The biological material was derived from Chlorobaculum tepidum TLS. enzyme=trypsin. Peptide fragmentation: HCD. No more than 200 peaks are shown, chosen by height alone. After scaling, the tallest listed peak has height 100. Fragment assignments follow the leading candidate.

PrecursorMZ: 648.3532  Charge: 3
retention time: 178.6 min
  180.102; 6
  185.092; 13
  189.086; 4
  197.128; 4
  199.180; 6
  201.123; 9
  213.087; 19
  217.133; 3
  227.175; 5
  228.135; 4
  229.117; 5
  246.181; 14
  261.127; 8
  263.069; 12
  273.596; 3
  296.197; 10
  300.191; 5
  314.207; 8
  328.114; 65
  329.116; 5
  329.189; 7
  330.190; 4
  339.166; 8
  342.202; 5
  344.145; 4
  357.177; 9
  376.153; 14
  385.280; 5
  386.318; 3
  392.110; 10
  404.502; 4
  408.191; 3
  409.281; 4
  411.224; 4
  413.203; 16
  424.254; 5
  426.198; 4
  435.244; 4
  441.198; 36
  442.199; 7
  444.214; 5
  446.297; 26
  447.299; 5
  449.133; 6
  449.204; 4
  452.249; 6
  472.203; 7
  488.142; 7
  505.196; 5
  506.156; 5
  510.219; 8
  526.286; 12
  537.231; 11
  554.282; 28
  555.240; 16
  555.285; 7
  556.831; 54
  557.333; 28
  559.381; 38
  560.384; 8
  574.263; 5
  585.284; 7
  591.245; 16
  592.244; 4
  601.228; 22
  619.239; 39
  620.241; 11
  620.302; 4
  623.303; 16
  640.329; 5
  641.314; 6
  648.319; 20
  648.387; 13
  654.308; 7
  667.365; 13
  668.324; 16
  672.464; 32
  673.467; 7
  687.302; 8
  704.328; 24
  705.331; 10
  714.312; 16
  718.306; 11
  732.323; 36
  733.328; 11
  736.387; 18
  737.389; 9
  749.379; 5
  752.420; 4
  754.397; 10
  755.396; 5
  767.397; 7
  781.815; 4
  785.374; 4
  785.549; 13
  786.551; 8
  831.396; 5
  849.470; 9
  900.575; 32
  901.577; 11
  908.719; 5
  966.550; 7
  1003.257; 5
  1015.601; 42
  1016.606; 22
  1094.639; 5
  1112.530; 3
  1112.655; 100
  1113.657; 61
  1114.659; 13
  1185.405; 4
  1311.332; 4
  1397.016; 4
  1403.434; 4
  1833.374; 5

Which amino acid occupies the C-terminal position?
Lysine, symbol K.

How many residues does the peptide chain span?
The peptide has 18 residues.

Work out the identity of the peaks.
y2 246.181; y4 446.297; y5 559.381; y6 672.464; y7 785.549; y8 900.575; y9 1015.601; y10 1112.655; y10^2 556.831; b2 261.127; b3 376.153; b4 505.196; b6 619.239; b7 732.323; b8 831.396; y10-H2O 1094.639; b2-CH4SO 197.128; b4-CH4SO 441.198; b6-CH4SO 555.240; b6-H2O 601.228; b7-CH4SO 668.324; b7-H2O 714.312; b8-CH4SO 767.397; a6 591.245; a7 704.328; int. PD-CO 185.092; int. LI-CO 199.180; int. IS 201.123; int. PD 213.087; int. LI 227.175; int. GGL 228.135; int. DL 229.117; int. M(+15.99)D 263.069; int. IIS-H2O 296.197; int. SLV 300.191; int. IIS 314.207; int. PDD 328.114; int. DLI 342.202; int. DDL 344.145; int. EGGL 357.177; int. M(+15.99)DE 392.110; int. M(+15.99)DEG 449.133; int. PDDLI 554.282; int. PDDLII 667.365; int. PDD iso1 329.116; b4-CH4SO iso1 442.199; y4 iso1 447.299; int. PDDLI iso1 555.285; y10^2 iso1 557.333; y5 iso1 560.384; a6 iso1 592.244; b6 iso1 620.241; y6 iso1 673.467; a7 iso1 705.331; b7 iso1 733.328; y7 iso1 786.551; y8 iso1 901.577; y9 iso1 1016.606; y10 iso1 1113.657; y10 iso2 1114.659

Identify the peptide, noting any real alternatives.
* IM(+15.99)DEGGLVPDDLIISLVK: 0.99